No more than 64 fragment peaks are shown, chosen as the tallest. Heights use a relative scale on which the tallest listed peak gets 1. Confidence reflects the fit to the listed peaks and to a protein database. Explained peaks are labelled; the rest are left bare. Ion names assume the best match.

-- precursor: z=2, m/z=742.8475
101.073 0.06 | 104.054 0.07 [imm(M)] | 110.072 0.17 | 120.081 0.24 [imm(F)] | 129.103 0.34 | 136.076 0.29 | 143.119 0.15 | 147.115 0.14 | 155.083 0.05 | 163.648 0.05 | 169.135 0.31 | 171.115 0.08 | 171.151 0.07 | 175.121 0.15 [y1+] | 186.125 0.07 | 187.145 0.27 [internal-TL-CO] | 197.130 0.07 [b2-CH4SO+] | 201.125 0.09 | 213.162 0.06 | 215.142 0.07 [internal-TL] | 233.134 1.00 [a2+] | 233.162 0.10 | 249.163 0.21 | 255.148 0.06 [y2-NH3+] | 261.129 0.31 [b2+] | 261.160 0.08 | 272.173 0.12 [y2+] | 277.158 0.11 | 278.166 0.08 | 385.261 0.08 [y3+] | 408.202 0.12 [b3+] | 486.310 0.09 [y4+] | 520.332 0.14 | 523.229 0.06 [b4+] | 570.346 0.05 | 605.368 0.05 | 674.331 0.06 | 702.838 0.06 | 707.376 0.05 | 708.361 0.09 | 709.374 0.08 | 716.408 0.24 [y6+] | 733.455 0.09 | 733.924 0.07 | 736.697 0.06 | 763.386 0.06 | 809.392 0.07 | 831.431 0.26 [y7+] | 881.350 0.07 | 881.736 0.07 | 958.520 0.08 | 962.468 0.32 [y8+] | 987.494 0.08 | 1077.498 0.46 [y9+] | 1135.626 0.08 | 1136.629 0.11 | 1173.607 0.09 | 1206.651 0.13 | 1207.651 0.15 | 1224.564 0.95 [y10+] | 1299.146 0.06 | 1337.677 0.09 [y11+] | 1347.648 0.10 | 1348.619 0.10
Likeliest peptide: M(ox)IFDMDTETLPR (confidence 99%)
Modifications: oxidation on M1 | Calculated mass: 1483.6687 Da | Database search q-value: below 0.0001 | Protein: Phenylacetate-coenzyme A ligase (C3Y92_11740, A0A4P6HLJ0) | Position in protein: 1-12

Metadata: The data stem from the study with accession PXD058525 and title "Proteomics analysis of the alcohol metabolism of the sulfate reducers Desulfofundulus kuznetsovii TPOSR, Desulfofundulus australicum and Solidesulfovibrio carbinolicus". Experimental condition: material: cells; genotype: wild type; treatment: electron donor: methanol; dose: 20 mM; medium: sulfate basal medium with cobalt and vitamin B12; time: mid-exponential phase. The sample was digested using trypsin. Acquisition details: instrument Orbitrap Exploris 480, fragmentation HCD.